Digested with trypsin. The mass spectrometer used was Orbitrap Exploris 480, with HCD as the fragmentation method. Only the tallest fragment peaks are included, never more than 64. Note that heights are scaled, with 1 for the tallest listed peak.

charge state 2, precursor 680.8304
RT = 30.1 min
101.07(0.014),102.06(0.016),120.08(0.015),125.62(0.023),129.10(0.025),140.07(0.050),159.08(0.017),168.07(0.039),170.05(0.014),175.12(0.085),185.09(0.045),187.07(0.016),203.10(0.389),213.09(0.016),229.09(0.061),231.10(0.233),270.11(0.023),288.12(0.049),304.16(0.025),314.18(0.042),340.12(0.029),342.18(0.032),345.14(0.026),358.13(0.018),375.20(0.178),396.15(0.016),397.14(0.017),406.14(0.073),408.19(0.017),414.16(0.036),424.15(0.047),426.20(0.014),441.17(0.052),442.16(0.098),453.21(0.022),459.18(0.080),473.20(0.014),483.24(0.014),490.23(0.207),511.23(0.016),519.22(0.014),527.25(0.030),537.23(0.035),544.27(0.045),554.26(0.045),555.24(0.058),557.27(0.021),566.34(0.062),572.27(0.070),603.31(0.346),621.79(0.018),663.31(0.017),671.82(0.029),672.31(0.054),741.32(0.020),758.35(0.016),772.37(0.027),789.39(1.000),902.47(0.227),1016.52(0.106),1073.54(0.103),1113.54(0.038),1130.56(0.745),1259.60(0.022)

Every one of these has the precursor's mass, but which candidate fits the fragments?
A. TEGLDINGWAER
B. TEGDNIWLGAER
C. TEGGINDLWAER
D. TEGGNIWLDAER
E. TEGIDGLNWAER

Answer: D

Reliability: very strong, 99%
Fragment assignments: y6 = 789.39 | y10 = 1130.56 | a2 = 203.10 | y5 = 603.31 | b2 = 231.10 | y7 = 902.47 | y4 = 490.23 | y3 = 375.20 | y8 = 1016.52 | y9 = 1073.54 | b5-17 = 442.16 | y1 = 175.12 | b5 = 459.18 | b6 = 572.27 | internal GGN = 229.09 | b6-17 = 555.24 | precursor-17^2+ = 672.31 | b5-18 = 441.17 | b3 = 288.12 | a6 = 544.27 | b6-18 = 554.26 | y10-17 = 1113.54 | internal GGNI = 342.18 | precursor-18^2+ = 671.82 | y6-17 = 772.37 | b4 = 345.14 | y2 = 304.16 | b3-18 = 270.11 | y11 = 1259.60 | y10-17^2+ = 557.27 | b7-17 = 741.32 | y11-17^2+ = 621.79 | internal EG-28 = 159.08 | internal EG = 187.07 | b2-18 = 213.09 | imm E = 102.06 | b7 = 758.35 | y4-17 = 473.20